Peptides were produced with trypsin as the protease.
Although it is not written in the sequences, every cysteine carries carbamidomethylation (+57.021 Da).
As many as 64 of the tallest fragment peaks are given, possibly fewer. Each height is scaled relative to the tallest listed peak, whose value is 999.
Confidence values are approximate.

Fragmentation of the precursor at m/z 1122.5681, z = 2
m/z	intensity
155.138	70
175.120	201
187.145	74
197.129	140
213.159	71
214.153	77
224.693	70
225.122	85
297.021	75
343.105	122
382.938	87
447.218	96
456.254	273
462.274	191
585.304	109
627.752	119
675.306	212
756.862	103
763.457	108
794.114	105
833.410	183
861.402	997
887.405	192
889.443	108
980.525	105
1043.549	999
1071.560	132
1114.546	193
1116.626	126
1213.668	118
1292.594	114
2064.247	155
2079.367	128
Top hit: AIRDEFEPIGLNTLNNNGEK
Certainty: fairly high, 90%
Modified residues: none | Formula: C96H154N28O34 | Matched intensity: 52% | Backbone bonds with an ion: 7 of 19 | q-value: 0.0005
Peak annotations: 447.218: y4; 456.254: b4; 585.304: b5; 675.306: y6; 833.410: a7; 861.402: b7; 889.443: y8; 1043.549: a9; 1071.560: b9